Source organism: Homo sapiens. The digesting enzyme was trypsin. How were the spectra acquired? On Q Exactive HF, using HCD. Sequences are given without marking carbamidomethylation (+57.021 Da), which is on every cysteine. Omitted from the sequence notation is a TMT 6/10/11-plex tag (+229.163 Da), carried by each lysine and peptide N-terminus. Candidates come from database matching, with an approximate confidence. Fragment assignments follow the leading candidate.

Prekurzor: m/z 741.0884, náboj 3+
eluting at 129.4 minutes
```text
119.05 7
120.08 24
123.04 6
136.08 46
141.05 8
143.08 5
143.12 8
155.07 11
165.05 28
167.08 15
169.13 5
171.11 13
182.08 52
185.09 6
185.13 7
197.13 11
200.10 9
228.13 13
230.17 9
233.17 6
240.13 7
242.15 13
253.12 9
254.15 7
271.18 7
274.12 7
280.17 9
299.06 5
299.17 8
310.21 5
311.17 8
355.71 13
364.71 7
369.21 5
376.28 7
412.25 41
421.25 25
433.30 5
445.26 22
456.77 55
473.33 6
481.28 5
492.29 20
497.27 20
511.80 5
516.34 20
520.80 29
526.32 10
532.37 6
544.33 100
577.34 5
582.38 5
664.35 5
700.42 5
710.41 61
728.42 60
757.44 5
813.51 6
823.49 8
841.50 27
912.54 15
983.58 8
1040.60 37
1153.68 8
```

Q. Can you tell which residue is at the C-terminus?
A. The residue is tyrosine (Y).

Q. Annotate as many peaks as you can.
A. 182.08 (y1 +Y); 253.12 (y2 +A); 445.26 (b3 +AGS); 544.33 (b4 +V); 728.42 (b6 +PS); 841.50 (b7 +L); 912.54 (b8 +A); 983.58 (b9 +A); 1040.60 (b10 +G); 1153.68 (b11 +L); 526.32 (b4-18); 710.41 (b6-18); 823.49 (b7-18); 516.34 (a4); 700.42 (a6); 813.51 (a7); 143.08 (internal AA); 143.12 (internal GL-28); 167.08 (internal PS-18); 169.13 (internal VP-28); 171.11 (internal GL); 185.09 (internal PS); 185.13 (internal LA); 197.13 (internal VP); 200.10 (internal AAG); 228.13 (internal GLG); 242.15 (internal AGL); 299.17 (internal AGLG); 369.21 (internal PSLA); 497.27 (internal PSLAAG); 120.08 (F immonium); 136.08 (Y immonium); 230.17 (cleaved tag)

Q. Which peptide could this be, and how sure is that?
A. AGSVPSLAAGLLFGSLAGLGAY
Posterior probability: 99%